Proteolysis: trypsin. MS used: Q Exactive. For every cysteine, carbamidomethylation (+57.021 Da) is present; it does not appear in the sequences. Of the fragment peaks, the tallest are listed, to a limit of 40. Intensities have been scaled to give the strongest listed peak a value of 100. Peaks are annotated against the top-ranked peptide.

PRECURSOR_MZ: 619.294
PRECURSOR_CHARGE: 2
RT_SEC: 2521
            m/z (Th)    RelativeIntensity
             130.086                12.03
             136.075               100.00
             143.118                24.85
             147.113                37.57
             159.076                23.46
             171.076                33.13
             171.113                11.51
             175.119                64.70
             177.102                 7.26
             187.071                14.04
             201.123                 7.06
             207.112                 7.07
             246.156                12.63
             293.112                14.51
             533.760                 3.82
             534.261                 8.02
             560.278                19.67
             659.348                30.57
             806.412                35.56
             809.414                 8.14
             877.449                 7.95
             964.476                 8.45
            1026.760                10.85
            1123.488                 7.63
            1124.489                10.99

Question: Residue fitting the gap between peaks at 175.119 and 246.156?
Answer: A residue mass of 71.037, that of alanine (A), matches the observed gap of 71.037.

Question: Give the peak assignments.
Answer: y1 175.119 | y2 246.156 | y5 560.278 | y6 659.348 | y7 806.412 | y8 877.449 | y9 964.476 | b2 187.071 | a2 159.076 | internal VA-28 143.118 | internal VA 171.113

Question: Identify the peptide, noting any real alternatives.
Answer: DASSAFVANEAR [99%]

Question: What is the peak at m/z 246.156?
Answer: Ion y2 is the peak at m/z 246.156: the last 2 residues (AR), charge 1+.

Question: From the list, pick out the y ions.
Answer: y1, y2, y5, y6, y7, y8 and y9.

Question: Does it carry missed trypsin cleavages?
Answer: No site was missed.